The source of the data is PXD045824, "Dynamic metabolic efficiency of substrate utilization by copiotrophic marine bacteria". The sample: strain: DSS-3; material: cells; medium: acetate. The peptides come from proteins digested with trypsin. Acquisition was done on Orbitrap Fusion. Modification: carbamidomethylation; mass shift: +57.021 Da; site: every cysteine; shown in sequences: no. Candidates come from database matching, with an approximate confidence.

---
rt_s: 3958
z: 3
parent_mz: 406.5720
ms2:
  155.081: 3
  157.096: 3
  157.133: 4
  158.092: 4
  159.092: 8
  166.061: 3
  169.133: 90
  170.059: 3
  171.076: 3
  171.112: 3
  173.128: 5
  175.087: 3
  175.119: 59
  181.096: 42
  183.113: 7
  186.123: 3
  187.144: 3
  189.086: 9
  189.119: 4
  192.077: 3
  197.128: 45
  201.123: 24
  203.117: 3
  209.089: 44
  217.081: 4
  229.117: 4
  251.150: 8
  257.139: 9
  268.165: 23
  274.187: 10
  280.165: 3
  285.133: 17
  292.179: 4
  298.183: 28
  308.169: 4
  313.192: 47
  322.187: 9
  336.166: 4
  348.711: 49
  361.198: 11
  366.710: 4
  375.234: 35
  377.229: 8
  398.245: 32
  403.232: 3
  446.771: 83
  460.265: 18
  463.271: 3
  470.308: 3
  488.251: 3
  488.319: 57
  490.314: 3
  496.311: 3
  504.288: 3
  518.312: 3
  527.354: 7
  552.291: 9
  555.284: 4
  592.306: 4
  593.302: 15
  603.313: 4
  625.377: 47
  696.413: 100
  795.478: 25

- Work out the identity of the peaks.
    158.092 y1-NH3
  169.133 internal PV-CO
  171.112 internal VA
  173.128 internal TV-CO
  175.119 y1
  183.113 internal TV-H2O
  197.128 internal PV
  201.123 internal TV
  209.089 b2-H2O
  251.150 internal HL
  268.165 internal PVA
  274.187 y2
  298.183 y8^3
  308.169 internal VAH
  313.192 y5^2
  322.187 internal AHL
  348.711 y6^2
  375.234 y3
  398.245 y7^2
  446.771 y8^2
  470.308 y4-H2O
  488.319 y4
  625.377 y5
  696.413 y6
  795.478 y7

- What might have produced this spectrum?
  EPVPVAHLTVR
Assignment confidence: 0.99